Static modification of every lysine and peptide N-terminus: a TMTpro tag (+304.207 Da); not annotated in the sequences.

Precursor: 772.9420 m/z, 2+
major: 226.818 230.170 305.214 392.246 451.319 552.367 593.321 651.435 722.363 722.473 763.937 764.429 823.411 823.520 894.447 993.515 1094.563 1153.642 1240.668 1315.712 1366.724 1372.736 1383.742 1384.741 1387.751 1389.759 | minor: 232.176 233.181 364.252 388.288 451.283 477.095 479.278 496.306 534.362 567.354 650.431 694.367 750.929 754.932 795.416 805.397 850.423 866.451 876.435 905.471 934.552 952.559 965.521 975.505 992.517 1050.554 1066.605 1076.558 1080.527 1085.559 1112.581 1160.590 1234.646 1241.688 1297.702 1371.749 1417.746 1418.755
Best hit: SSNETAVTK (high)
PTMs: only the fixed ones; Theoretical neutral mass: 1543.8703 Da; Share of listed intensity explained: 55%; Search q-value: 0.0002; Source protein: Putative hemagglutinin/hemolysin-related protein (Bd0209, Q6MR86); Species: Bdellovibrio bacteriovorus; Neutral mass: 1543.869 Da; Order taken from the database: none
Ion assignments: whole tag at 305.214 | a1+ at 364.252 | b1+ at 392.246 | a2+ at 451.283 | y1+ at 451.319 | b2+ at 479.278 | y2-H2O+ at 534.362 | y2+ at 552.367 | b3+ at 593.321 | y3+ at 651.435 | a4+ at 694.367 | b4+ at 722.363 | y4+ at 722.473 | prec-H2O++ at 763.937 | prec-NH3++ at 764.429 | a5+ at 795.416 | b5-H2O+ at 805.397 | b5+ at 823.411 | y5+ at 823.520 | a6+ at 866.451 | b6-H2O+ at 876.435 | b6+ at 894.447 | y6-H2O+ at 934.552 | y6+ at 952.559 | a7+ at 965.521 | b7-H2O+ at 975.505 | b7+ at 993.515 | y7+ at 1066.605 | b8-H2O+ at 1076.558 | b8+ at 1094.563 | y8+ at 1153.642

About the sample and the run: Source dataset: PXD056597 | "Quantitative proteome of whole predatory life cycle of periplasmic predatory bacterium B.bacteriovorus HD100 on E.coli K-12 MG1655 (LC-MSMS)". Source species: Bdellovibrio bacteriovorus HD100. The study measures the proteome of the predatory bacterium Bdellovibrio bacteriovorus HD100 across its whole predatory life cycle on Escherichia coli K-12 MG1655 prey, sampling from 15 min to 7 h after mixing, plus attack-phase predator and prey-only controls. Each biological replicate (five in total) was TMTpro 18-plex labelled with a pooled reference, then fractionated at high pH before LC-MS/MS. Sample details: strain: HD100 and K-12 MG1655; material: cell pellet; genotype: wild type; medium: Ca/HEPES buffer. Enzymatic digestion was performed using trypsin. MS instrument: Orbitrap Fusion Lumos.